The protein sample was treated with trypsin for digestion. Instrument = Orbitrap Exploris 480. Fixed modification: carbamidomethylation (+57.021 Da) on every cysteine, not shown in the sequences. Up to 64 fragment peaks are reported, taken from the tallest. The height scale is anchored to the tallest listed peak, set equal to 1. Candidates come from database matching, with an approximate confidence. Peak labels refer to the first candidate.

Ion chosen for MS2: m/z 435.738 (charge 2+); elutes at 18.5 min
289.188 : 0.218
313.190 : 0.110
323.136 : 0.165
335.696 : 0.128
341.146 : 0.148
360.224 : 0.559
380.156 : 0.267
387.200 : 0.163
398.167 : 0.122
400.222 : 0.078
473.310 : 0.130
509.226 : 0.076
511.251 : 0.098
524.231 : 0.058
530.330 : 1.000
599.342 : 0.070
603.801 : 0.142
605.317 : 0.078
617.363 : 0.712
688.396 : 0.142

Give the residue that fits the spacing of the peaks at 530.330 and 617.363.
Here the gap is 87.033, a match for serine (S) with its residue mass of 87.032.

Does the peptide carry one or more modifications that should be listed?
Yes, cyclisation to pyroglutamate on the N-terminus.

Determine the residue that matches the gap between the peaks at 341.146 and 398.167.
The separation is 57.021, consistent with glycine (G) at residue mass 57.021.

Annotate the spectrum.
289.188 is y3 +AAK | 360.224 is y4 +A | 473.310 is y5 +L | 530.330 is y6 +G | 617.363 is y7 +S | 688.396 is y8 +A | 341.146 is b4 | 398.167 is b5 +G | 511.251 is b6 +L | 335.696 is y8-H2O^2+ | 323.136 is b4-H2O | 380.156 is b5-H2O | 313.190 is internal GLAA

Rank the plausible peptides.
[Gln->pyro-Glu]-QAASGLAAAK [firm, 99%]